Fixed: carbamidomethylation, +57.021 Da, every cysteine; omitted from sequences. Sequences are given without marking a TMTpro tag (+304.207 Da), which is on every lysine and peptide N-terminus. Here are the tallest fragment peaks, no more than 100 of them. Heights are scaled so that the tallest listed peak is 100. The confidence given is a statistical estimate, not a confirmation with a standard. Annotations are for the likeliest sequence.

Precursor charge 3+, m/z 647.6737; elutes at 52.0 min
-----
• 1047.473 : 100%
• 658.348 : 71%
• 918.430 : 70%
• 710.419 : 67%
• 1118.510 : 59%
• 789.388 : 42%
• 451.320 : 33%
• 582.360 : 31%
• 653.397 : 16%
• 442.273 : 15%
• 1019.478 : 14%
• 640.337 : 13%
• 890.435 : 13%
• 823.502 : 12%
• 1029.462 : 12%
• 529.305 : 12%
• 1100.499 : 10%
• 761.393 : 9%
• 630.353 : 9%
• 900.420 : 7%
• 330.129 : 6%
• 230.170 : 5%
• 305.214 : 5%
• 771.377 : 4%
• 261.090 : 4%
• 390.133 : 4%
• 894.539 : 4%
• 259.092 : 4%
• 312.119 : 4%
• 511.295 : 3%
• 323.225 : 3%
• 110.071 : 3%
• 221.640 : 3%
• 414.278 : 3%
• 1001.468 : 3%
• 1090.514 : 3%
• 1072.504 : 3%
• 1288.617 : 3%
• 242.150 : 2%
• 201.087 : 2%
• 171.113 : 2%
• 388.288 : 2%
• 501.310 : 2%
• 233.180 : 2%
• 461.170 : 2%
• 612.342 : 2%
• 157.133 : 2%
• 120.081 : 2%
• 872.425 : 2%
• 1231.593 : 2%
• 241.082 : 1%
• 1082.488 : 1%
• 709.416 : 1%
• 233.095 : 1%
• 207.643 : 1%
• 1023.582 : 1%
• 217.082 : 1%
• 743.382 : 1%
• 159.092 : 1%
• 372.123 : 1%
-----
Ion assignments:
y1	451.320
y2	582.360
y3	653.397
y4	710.419
y5	823.502
y6	894.539
y7	1023.582
b1	442.273
b1^2	221.640
b2	529.305
b3	658.348
b4	789.388
b5	918.430
b6	1047.473
b7	1118.510
b8	1231.593
b9	1288.617
b2-H2O	511.295
b3-H2O	640.337
b4-H2O	771.377
b5-H2O	900.420
b6-H2O	1029.462
b7-H2O	1100.499
a1	414.278
a2	501.310
a3	630.353
a4	761.393
a5	890.435
a6	1019.478
a7	1090.514
IG internal	171.113
EA internal	201.087
SE internal	217.082
EM-CO internal	233.095
EE-H2O internal	241.082
AIG internal	242.150
EE internal	259.092
EM internal	261.090
EEA-H2O internal	312.119
EEA internal	330.129
EME-H2O internal	372.123
EME internal	390.133
MEEA internal	461.170
Imm-H	110.071
cleaved tag	305.214
Top hit: HSEMEEAIGAMK
ID confidence: 99%
PTMs: only the fixed ones | Calculated mass: 1939.9993 Da | Precursor mass error: +0.0 ppm | Backbone bonds with an ion: 11 of 11 | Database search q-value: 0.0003 | Protein's organism: Rattus norvegicus | Stretches of unproven order: none

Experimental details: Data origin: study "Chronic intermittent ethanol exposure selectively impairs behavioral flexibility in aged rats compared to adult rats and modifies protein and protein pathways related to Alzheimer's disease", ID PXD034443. Sample source (organism): Rattus norvegicus. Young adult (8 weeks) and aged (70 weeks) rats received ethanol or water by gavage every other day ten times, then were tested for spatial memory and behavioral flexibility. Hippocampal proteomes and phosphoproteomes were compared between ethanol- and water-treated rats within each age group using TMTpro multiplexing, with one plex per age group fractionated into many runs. Experimental condition: material: hippocampus; time: young adult (8 weeks old at start); tmt mix: ethanol gavage and water gavage rats; fraction: 20. Proteins were proteolysed with trypsin. What were the spectra measured on? Q Exactive HF.